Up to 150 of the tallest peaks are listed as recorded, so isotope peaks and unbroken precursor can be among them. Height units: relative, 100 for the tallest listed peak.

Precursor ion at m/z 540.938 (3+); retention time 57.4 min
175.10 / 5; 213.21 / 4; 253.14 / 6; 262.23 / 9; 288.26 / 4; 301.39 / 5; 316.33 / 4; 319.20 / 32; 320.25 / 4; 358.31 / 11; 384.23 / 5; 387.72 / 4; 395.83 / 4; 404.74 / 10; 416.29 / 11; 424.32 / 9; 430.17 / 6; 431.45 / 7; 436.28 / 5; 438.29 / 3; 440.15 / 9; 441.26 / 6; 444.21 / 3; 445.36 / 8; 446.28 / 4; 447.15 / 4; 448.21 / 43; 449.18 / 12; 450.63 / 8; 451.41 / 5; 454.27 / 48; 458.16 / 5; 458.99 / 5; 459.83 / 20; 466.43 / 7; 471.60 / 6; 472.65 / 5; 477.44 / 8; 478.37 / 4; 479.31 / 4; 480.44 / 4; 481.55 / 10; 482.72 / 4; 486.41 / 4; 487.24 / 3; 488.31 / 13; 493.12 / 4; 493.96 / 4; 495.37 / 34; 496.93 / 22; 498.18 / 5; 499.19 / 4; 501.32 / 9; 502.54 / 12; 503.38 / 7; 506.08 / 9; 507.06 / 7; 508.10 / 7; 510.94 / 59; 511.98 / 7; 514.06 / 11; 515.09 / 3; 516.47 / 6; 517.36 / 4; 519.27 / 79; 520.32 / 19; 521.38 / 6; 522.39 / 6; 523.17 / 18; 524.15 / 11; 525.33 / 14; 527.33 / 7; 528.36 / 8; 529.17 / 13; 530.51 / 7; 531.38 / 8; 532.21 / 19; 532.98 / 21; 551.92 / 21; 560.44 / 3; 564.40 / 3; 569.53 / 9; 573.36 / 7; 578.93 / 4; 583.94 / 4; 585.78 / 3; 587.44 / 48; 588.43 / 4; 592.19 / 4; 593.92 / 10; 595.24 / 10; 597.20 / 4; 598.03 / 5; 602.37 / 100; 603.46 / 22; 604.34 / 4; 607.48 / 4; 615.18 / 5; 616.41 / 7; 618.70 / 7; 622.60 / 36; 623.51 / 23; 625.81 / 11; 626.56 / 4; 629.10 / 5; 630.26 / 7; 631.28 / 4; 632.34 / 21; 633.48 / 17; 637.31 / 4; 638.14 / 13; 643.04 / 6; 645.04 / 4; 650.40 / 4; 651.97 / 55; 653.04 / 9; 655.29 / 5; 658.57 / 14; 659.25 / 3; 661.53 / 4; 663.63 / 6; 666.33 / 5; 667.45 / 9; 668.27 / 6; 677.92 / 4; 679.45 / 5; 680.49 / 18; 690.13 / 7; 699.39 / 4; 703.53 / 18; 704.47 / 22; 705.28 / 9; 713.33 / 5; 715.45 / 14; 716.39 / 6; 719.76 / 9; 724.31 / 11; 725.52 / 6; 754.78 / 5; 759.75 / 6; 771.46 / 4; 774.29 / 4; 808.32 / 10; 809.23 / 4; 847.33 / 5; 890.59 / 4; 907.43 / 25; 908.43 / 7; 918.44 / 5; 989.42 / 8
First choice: GHYGVDFAAALAEGSR
Confidence: 0.99
Next best: none in contention
Modifications: none; Formula: C71H105N21O23; Calculated mass: 1619.7692 Da; Share of listed intensity explained: 31%; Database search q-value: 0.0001; Observed mass: 1619.792 Da; Stretches of unproven order: G1-Y3, G4-D6, F7-A8
Peak identities: 175.10: y1 +R, 262.23: y2 +S, 319.20: y3 +G, 448.21: y4 +E, 519.27: y5 +A, 632.34: y6 +L, 703.53: y7 +A, 496.93: y10^2 +FAA, 358.31: b3 +GHY, 847.33: b8, 424.32: b8^2, 918.44: b9 +A, 459.83: b9^2, 989.42: b10 +A, 495.37: b10^2, 551.92: b11^2 +L, 587.44: b12^2 +A, 651.97: b13^2 +E, 680.49: b14^2 +G, 724.31: b15^2 +S, 449.18: y4 13C, 520.32: y5 13C

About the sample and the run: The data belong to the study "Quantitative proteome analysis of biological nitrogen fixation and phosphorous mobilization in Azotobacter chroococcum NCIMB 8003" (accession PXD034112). Conditions of this sample: organism: Azotobacter chroococcum; strain: NCIMB 8003; material: cells. Proteins were subjected to digestion with trypsin. Mass spectrometer Orbitrap Fusion, fragmentation CID. Fragment m/z values are accurate only to about 0.5.